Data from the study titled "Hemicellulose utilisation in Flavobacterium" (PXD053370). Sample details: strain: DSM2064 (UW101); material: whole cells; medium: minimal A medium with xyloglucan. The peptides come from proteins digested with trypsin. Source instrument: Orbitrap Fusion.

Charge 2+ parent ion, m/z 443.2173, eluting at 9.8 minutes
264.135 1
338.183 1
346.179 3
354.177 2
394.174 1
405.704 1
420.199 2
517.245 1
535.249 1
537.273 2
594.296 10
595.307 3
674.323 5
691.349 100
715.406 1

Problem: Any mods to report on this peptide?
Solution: No reportable modification.

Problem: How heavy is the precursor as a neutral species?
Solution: Multiplying (m/z − 1.00728) by 2 gives a neutral mass of 884.420 Da.

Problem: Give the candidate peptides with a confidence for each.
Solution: GHPGAQYR
Est. probability: 0.99

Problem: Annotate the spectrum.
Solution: 338.183 [y2], 346.179 [y6²⁺], 354.177 [internal PGAQ], 420.199 [b5], 537.273 [y4], 594.296 [y5], 674.323 [y6-NH3], 691.349 [y6]

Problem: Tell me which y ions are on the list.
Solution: y2, y4, y5 and y6.